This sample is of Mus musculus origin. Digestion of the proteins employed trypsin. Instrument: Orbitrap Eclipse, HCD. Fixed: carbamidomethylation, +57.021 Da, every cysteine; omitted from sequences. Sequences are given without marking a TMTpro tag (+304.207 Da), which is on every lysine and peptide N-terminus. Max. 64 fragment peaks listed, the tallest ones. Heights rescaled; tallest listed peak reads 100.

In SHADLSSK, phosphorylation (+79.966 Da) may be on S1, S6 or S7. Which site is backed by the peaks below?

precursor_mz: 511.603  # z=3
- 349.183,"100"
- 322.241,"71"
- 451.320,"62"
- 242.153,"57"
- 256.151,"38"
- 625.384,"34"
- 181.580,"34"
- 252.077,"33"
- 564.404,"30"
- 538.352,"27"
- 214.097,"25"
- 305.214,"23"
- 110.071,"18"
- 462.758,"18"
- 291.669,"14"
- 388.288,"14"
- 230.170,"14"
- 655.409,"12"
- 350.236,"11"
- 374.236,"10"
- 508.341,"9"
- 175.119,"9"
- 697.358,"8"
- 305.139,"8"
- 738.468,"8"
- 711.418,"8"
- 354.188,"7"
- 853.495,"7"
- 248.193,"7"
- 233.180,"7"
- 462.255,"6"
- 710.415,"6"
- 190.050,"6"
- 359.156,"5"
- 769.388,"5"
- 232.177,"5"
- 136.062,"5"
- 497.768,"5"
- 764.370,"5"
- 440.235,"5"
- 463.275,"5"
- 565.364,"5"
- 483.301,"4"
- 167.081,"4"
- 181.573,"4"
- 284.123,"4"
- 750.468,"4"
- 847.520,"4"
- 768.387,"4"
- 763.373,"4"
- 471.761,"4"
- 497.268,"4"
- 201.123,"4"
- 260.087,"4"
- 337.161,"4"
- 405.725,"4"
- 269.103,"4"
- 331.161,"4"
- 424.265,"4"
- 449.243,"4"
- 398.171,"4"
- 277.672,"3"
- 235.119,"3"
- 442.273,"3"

A fit to b2 2+ at 305.139, y3 at 625.384 and y4 at 738.468 is obtained with S1 and not with S6. Localization to S1 is in line with b2 2+ at 305.139, y2 at 538.352 and y3 at 625.384; localization to S7 is not. S[Phospho]HADLSSK, modified at S1.

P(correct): 0.99
Ions assigned: 349.183 -> b4-H3PO4 2+; 451.320 -> y1; 256.151 -> b2-H3PO4 2+; 625.384 -> y3; 538.352 -> y2; 305.214 -> cleaved tag; 110.071 -> H immonium; 291.669 -> b3-H3PO4 2+; 697.358 -> b4-H3PO4; 305.139 -> b2 2+; 738.468 -> y4; 853.495 -> y5; 405.725 -> b5-H3PO4 2+; 449.243 -> b6-H3PO4 2+; 398.171 -> b4 2+